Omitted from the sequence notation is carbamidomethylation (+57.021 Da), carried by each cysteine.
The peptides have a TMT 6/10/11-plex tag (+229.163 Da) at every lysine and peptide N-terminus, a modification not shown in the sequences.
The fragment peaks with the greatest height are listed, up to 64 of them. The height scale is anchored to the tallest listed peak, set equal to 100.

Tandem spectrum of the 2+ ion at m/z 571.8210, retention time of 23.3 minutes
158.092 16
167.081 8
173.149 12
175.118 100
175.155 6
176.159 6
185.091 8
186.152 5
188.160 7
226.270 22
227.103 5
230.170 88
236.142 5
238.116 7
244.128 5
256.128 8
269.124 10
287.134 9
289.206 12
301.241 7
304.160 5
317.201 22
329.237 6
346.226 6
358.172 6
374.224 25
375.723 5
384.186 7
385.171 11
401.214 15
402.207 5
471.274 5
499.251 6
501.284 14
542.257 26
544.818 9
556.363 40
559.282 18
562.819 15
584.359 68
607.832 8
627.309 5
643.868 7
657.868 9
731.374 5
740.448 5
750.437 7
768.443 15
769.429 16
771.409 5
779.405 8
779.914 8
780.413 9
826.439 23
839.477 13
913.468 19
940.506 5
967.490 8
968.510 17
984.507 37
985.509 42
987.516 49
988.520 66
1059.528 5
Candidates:
1. SGPLPSAER (prob. 0.99)
Modified residues: only the fixed ones | Chemical formula: C46[13C]4H84N13[15N]O16 | Matched intensity: 54% | Cleavages seen: 7 of 8 | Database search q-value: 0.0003 | Species: Homo sapiens
Explained peaks:
158.092 16 y1-NH3
167.081 8 PS-H2O internal
173.149 12 ?
175.118 100 y1
175.155 6 ?
176.159 6 ?
185.091 8 PS internal
186.152 5 ?
188.160 7 ?
226.270 22 ?
227.103 5 ?
230.170 88 tag ion
236.142 5 ?
238.116 7 PSA-H2O internal
244.128 5 ?
256.128 8 PSA internal
269.124 10 ?
287.134 9 y2-NH3
289.206 12 a1
301.241 7 ?
304.160 5 y2
317.201 22 b1
329.237 6 ?
346.226 6 a2
358.172 6 y3-NH3
374.224 25 b2
375.723 5 ?
384.186 7 ?
385.171 11 PSAE internal
401.214 15 ?
402.207 5 ?
471.274 5 b3
499.251 6 ?
501.284 14 ?
542.257 26 y5-NH3
544.818 9 ?
556.363 40 a4
559.282 18 y5
562.819 15 prec-H2O²⁺
584.359 68 b4
607.832 8 ?
627.309 5 ?
643.868 7 ?
657.868 9 ?
731.374 5 ?
740.448 5 a6
750.437 7 b6-H2O
768.443 15 b6
769.429 16 ?
771.409 5 ?
779.405 8 ?
779.914 8 ?
780.413 9 ?
826.439 23 y8
839.477 13 b7
913.468 19 ?
940.506 5 ?
967.490 8 ?
968.510 17 ?
984.507 37 ?
985.509 42 ?
987.516 49 ?
988.520 66 ?
1059.528 5 ?

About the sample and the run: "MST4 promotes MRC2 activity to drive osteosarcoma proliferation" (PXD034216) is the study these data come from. Sample origin: Homo sapiens. The sample: strain: SaOS-2; material: osteosarcoma cells; tmt mix: MST4 overexpression and empty vector control, three replicates each. Protease used: trypsin. The measurements used Orbitrap Fusion as the mass spectrometer and HCD for fragmentation.